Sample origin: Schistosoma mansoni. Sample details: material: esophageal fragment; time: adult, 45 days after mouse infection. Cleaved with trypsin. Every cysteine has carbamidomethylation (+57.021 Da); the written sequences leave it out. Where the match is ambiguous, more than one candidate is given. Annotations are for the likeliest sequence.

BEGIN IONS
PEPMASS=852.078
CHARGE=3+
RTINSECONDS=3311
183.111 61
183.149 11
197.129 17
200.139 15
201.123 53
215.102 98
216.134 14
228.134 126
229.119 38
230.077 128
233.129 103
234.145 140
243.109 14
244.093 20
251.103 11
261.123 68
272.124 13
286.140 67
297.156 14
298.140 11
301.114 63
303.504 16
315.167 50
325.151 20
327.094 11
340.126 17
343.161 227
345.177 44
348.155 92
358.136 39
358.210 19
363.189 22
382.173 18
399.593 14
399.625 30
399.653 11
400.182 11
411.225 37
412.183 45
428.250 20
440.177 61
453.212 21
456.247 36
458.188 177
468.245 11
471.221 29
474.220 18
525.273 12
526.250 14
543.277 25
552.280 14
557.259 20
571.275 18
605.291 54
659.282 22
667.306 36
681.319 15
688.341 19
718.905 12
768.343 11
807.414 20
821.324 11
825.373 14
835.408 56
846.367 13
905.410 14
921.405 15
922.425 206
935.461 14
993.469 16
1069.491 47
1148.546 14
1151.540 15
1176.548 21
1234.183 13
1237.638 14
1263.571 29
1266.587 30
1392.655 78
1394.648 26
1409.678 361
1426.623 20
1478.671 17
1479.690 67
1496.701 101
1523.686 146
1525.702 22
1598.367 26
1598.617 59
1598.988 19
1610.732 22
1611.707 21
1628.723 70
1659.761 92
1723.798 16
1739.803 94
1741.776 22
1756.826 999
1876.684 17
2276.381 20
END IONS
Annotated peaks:
234.145,y(2) +SK
363.189,y(3) +E
605.291,y(5) +NQ
825.373,y(7) +GY
922.425,y(8) +P
1069.491,y(9) +F
1409.678,y(12) +PSR
1496.701,y(13) +S
1659.761,y(14) +Y
1756.826,y(15) +P
935.461,y(16)^2+ +I
228.134,b(3) +GAV
343.161,b(4) +D
400.182,b(5) +G
216.134,y(2)-18
345.177,y(3)-18
474.220,y(4)-17
526.250,y(9)-18^2+
1392.655,y(12)-17
1479.690,y(13)-17
1739.803,y(15)-17
325.151,b(4)-18
382.173,b(5)-18
552.280,b(7)-18
667.306,b(8)-18
200.139,a(3)
315.167,a(4)
201.123,internal LD-28
215.102,internal VD
229.119,internal LD
230.077,internal DGG
233.129,internal PY-28
243.109,internal NQ
251.103,internal YS
261.123,internal PY
272.124,internal VDG
286.140,internal AVD
348.155,internal PYS
688.341,internal PYSPSR
Call: GAVDGGLDIPYSPSRFPGYNQESK
Confidence in the match: 99%
Modified residues: none
Formula: C113H168N30O38
Calculated mass: 2553.2136 Da
Explained intensity: 68%
Bond coverage: 14 of 23
Taxon: Schistosoma mansoni
Neutral mass: 2553.212 Da
Stretches of unproven order: G1-V3, G6-D8, P13-R15, G18-Y19, N20-Q21, S23-K24